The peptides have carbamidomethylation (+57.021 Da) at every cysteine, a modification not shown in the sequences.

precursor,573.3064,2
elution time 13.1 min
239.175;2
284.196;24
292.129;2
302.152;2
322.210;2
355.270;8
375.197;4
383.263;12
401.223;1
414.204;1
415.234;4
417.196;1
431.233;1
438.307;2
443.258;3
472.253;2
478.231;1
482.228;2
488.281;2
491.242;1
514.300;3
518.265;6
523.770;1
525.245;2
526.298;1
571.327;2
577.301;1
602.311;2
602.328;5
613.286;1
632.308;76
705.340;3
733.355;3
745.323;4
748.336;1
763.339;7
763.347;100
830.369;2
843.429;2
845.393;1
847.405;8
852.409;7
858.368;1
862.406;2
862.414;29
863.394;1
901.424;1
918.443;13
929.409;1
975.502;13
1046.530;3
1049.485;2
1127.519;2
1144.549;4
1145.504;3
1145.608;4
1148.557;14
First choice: VALVMGGSQGAR (99%)
Modified residues: none | Precursor error: -3.5 ppm | Intensity explained: 71% | Backbone bonds with an ion: 9 of 11 | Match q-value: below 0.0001 | Species: Akkermansia muciniphila | Precursor neutral mass: 1144.598 Da
Peak identities: y4 at 431.233; y5 at 518.265; y7 at 632.308; y8 at 763.347; y9 at 862.414; y10 at 975.502; y11 at 1046.530; y11^2 at 523.770; b3 at 284.196; b4 at 383.263; b5 at 514.300; b6 at 571.327; b9 at 843.429; y4-17 at 414.204; y9-17 at 845.393; a4 at 355.270; prec at 1145.608; internal ALVM at 415.234

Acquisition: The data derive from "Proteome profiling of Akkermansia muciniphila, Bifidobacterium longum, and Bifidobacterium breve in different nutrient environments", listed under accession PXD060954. The sample material stems from Akkermansia muciniphila ATCC BAA-835. The sample was digested using trypsin. The instrument used was timsTOF Pro.